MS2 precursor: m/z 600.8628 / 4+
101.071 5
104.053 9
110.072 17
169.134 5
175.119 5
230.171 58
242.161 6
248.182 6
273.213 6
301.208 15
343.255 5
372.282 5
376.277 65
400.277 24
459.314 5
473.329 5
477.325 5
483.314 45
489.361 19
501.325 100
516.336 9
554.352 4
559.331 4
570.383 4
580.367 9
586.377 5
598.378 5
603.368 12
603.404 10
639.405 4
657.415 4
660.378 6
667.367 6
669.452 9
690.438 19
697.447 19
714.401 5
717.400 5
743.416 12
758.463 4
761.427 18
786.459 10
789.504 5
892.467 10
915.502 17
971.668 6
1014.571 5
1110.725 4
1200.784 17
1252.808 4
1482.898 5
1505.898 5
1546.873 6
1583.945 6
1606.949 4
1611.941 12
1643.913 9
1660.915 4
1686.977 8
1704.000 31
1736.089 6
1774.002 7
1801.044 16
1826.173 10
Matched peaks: y1 (376.277), y2 (489.361), y3 (603.404), y4 (690.438), y5 (789.504), y9 (1505.898), y10 (1606.949), y11 (1704.000), b1 (301.208), b2 (400.277), b3 (501.325), b4 (598.378), b5 (697.447), b8 (1252.808), b10 (1482.898), b11 (1611.941), y3-NH3 (586.377), y11-NH3 (1686.977), b3-H2O (483.314), b4-H2O (580.367), a1 (273.213), a2 (372.282), a3 (473.329), a4 (570.383), a5 (669.452), a11 (1583.945), int(TK[TMT6plex]) (459.314), int(PTK[TMT6plex]T) (657.415), int(K[TMT6plex]TEE) (717.400), int(PTK[TMT6plex]TE) (786.459), int(PTK[TMT6plex]TEE) (915.502), cleaved tag (230.171)
Candidate peptides:
  [TMT6plex]-AVTPVPTK[TMT6plex]TEEVSNLK[TMT6plex]: 0.99
Calculated mass: 2399.4244 Da; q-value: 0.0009; Source protein: La-related protein 1 (LARP1, Q6PKG0); Location: 524-539; Protein's organism: Homo sapiens; Precursor neutral mass: 2399.422 Da

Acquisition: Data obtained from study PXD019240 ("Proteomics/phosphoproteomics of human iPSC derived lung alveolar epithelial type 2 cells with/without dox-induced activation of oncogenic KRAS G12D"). Origin (species): Homo sapiens. The protease here was trypsin. MS/MS acquired on Q Exactive HF-X. Fragments with a clear isotope pattern were recalculated as singly charged ions.